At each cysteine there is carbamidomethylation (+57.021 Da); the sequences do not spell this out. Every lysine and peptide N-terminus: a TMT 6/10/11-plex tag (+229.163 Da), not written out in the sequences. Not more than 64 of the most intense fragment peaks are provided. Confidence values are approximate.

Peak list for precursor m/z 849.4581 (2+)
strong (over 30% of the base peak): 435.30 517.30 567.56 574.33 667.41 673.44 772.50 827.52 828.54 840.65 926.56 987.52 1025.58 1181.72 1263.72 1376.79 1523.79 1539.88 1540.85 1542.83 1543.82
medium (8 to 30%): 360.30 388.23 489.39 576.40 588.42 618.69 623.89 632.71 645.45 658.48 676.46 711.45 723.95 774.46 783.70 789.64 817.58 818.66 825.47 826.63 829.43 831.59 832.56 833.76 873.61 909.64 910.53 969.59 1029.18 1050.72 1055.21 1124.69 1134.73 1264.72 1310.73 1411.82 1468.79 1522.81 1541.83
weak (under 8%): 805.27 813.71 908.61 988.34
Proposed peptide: GTQ[Deamidated]GVVTNFEIFR
Confidence: near certain, 99%
Modifications: deamidation on Q3
Matched intensity: 55%
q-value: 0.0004
Source protein: Eukaryotic translation initiation factor 3 subunit B (EIF3B, P55884)
Position in protein: 536-548
Organism: Homo sapiens
Observed mass: 1696.902 Da
Residues the ladder does not order: none
Explained peaks: 360.30 (a_2+), 388.23 (b_2+), 435.30 (y_3+), 489.39 (a_3+), 517.30 (b_3+), 574.33 (b_4+), 645.45 (a_5+), 673.44 (b_5+), 711.45 (y_5+), 772.50 (b_6+), 825.47 (y_6+), 826.63 (y_6+ isotope), 840.65 (p-H2O++), 873.61 (b_7+), 908.61 (y_7-H2O+), 926.56 (y_7+), 969.59 (b_8-H2O+), 987.52 (b_8+), 988.34 (b_8+ isotope), 1025.58 (y_8+), 1124.69 (y_9+), 1134.73 (b_9+), 1181.72 (y_10+), 1263.72 (b_10+), 1264.72 (b_10+ isotope), 1310.73 (y_11+), 1376.79 (b_11+), 1411.82 (y_12+), 1523.79 (b_12+)

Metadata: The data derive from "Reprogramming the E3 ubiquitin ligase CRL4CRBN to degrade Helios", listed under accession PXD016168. The sample is from Homo sapiens. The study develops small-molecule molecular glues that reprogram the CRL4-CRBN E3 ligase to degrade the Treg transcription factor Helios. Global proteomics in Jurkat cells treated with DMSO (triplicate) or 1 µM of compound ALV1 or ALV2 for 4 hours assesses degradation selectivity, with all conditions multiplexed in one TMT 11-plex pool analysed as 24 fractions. Experimental condition: run type: fraction series; strain: Jurkat; material: cells; health: T-cell acute lymphoblastic leukemia cell line; time: 4 hours; tmt channels: vehicle (DMSO) x3, ALV1 1 µM, ALV2 1 µM; fraction: 11. For digestion, trypsin was used. MS instrument: Orbitrap Fusion Lumos | fragmentation: CID. Fragment m/z values are accurate only to about 0.5.